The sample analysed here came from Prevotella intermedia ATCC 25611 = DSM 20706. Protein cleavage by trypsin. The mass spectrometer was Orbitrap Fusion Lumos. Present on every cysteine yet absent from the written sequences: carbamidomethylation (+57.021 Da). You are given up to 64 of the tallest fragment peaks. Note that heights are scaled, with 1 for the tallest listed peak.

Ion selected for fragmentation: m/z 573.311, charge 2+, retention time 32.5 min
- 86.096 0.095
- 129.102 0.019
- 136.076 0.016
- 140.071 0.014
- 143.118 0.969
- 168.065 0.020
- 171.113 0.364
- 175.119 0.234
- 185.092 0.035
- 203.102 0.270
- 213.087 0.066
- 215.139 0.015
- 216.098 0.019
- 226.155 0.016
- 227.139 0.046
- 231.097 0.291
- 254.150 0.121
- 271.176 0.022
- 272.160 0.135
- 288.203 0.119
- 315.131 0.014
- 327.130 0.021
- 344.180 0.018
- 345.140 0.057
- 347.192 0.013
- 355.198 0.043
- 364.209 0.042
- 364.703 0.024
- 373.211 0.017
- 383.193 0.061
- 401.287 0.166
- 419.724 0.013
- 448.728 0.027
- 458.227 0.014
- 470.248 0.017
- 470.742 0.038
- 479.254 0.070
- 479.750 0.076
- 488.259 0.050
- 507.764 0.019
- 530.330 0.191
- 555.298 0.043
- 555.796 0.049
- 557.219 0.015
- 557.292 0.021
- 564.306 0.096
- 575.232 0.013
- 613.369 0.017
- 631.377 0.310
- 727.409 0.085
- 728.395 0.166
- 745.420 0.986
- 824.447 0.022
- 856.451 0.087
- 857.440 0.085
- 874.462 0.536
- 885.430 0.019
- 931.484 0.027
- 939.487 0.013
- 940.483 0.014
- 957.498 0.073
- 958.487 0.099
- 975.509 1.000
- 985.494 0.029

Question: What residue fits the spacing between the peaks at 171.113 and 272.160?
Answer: The interval measures 101.047 and matches threonine (T), residue mass 101.048.

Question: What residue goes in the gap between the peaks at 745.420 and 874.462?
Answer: Gap 129.042: glutamate (E), residue mass 129.043.

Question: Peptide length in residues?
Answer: 10 amino acid residues.

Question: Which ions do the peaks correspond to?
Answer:
175.119  y1+
288.203  y2+
401.287  y3+
530.330  y4+
631.377  y5+
745.420  y6+
373.211  y6++
874.462  y7+
975.509  y8+
488.259  y8++
171.113  b2+
272.160  b3+
271.176  y2-NH3+
613.369  y5-H2O+
727.409  y6-H2O+
728.395  y6-NH3+
364.209  y6-H2O++
364.703  y6-NH3++
856.451  y7-H2O+
857.440  y7-NH3+
957.498  y8-H2O+
958.487  y8-NH3+
479.254  y8-H2O++
479.750  y8-NH3++
254.150  b3-H2O+
383.193  b4-H2O+
143.118  a2+
564.306  precursor-H2O++
203.102  internal-TE-CO
213.087  internal-TE-H2O
215.139  internal-IT
216.098  internal-NT
231.097  internal-TE
327.130  internal-TEN-H2O
344.180  internal-ITE
345.140  internal-TEN
458.227  internal-ITEN
86.096  Imm-L/I

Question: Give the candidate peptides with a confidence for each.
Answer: GITENTELIR
Confidence in the match: 0.99

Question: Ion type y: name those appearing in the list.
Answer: y1, y2, y3, y4, y5, y6, y7 and y8.

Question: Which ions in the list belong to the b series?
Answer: b2 and b3.

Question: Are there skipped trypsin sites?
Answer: None.

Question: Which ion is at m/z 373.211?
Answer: The identity of the m/z 373.211 peak is y6++: the last 6 residues (NTELIR), charge 2+.